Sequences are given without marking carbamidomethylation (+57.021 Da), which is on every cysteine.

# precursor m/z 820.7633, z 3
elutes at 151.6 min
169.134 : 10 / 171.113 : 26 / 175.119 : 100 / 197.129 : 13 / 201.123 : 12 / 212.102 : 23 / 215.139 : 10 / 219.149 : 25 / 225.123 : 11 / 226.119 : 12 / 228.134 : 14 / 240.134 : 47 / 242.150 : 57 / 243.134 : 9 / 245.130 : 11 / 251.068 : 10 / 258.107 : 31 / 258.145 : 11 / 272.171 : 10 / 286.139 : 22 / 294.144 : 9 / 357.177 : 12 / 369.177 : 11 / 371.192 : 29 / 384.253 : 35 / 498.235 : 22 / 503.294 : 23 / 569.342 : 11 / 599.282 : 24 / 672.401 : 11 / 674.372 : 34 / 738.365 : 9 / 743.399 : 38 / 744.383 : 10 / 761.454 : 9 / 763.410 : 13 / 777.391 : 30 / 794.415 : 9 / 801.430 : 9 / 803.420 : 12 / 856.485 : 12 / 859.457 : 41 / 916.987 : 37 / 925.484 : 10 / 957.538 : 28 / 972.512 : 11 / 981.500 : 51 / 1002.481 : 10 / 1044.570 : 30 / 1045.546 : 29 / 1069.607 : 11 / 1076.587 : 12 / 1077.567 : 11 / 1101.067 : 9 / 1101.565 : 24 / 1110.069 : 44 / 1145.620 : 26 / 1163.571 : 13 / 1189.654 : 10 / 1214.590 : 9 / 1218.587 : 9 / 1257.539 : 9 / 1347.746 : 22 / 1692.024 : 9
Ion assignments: y1 +R (175.119), y8++ (503.294), y11 +LND (1347.746), y11++ (674.372), y14++ +LQE (859.457), y16++ +ED (981.500), y17++ +K (1045.546), y18++ +E (1110.069), b2 +LQ (242.150), b3 +E (371.192), y13-NH3++ (794.415), y18-H2O++ (1101.067), y18-NH3++ (1101.565), b2-NH3 (225.123), b18-NH3++ (1077.567), int(AV) (171.113), int(EL-CO) (215.139), int(LN) (228.134), int(EK-H2O) (240.134), int(EL) (243.134), int(QE) (258.107), int(EK) (258.145), int(DLQ) (357.177)
Ranking:
1) LQEKEDLQELNDRLAVYIDR	90%
Modifications: none
Theoretical neutral mass: 2459.2656 Da
Precursor mass error: +1.0 ppm
Bonds covered: 7 of 19

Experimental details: The sample was prepared from Homo sapiens. Recorded for this sample: material: colon mucosa biopsy (sigmoid); clinical group: ulcerative colitis (non-inflamed tissue); method: nanoLC C18, Q Exactive Plus, positive DDA, label-free. Proteins were subjected to digestion with trypsin. Fragmentation was carried out by HCD.